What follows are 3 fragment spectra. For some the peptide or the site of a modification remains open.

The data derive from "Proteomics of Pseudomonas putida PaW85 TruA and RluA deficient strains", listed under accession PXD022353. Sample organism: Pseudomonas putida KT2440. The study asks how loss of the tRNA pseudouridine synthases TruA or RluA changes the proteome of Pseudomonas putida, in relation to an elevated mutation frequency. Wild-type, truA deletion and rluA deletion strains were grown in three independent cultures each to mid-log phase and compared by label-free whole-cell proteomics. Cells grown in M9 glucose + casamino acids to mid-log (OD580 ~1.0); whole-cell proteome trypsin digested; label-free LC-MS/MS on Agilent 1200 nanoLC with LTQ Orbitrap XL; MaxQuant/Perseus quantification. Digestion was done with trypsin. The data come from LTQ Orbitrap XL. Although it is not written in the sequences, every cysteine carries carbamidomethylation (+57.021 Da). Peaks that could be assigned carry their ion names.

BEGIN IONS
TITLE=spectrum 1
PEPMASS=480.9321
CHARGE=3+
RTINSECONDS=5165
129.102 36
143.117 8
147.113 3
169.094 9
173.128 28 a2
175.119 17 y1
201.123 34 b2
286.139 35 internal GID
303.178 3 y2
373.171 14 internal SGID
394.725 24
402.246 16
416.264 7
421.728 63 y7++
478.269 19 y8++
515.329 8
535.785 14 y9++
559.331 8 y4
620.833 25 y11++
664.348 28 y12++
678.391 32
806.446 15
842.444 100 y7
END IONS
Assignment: LSGIDLPADKQQR
Estimated confidence: likely
Next best: LSGIDLPADQQKR (unlikely)
More than one peptide fits the precursor and some of the fragments.
Another precursor seems to contribute: GVQYVLQR, charge 2, m/z 481.77; its peaks: y3 416.264, y4 515.329, y5 678.391, y6 806.446

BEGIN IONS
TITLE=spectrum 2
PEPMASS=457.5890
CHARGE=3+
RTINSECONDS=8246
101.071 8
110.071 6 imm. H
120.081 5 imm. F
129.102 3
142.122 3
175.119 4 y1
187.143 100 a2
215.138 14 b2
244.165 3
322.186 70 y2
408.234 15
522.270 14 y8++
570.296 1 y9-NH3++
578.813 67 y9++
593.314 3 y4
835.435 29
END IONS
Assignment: TILEHALRDFR
Estimated confidence: possible
Next best: TIIEHALRDFR (possible)
The sequence fits with Ile and with Leu.

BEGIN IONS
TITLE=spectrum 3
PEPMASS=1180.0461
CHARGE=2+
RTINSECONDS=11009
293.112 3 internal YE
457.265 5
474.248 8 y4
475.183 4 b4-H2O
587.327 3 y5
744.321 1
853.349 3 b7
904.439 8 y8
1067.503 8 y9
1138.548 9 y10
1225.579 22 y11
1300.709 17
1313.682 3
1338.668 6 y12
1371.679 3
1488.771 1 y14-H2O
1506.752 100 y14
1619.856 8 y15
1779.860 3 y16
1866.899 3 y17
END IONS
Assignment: EAYESCLPALSAYSTELGQNR
Estimated confidence: confident
Next best: n/a
Precursor mass error: -0.9 ppm
Bond coverage: 11 of 20
Protein match: oligopeptidase A (prlC, Q88RN3)
Protein positions: 87-107